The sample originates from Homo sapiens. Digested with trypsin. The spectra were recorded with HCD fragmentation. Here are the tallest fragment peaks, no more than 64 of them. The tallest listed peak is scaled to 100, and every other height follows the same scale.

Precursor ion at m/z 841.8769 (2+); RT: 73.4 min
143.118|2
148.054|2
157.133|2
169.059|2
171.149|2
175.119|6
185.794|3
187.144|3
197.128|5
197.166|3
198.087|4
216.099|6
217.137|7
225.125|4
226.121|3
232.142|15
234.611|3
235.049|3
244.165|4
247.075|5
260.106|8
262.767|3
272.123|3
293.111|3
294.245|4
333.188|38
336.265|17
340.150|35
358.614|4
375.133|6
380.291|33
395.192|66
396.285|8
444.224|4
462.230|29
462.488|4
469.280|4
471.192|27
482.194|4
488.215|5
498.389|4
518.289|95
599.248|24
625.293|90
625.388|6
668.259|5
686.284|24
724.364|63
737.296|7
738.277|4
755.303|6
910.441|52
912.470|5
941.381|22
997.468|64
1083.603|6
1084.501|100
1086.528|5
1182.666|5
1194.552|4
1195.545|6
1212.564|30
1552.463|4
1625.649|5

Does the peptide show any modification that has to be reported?
Yes, specifically cyclisation to pyroglutamate on the N-terminus.

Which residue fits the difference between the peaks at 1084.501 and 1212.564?
That is a gap of 128.063, so it matches glutamine (Q) (residue mass 128.059).

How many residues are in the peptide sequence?
Its length is 14 residues.

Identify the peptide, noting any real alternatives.
[-17.0265]-QLDMQSSWVYETGR
ID confidence: 99%

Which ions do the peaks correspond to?
1084.501 is y9, 625.293 is y5, 997.468 is y8, 724.364 is y6, 910.441 is y7, 333.188 is y3, 340.150 is b3, 1212.564 is y10, 462.230 is y4, 471.192 is b4, 599.248 is b5, 686.284 is b6, 941.381 is b8-H2O, 232.142 is y2, 260.106 is int(MQ), 755.303 is b7-H2O, 375.133 is int(DMQ), 175.119 is y1, 216.099 is int(QS), 1195.545 is y10-NH3, 247.075 is int(DM), 197.128 is a2, 488.215 is int(LDMQ), 1194.552 is y10-H2O, 225.125 is b2, 198.087 is int(QS-H2O), 444.224 is y4-H2O, 293.111 is int(YE)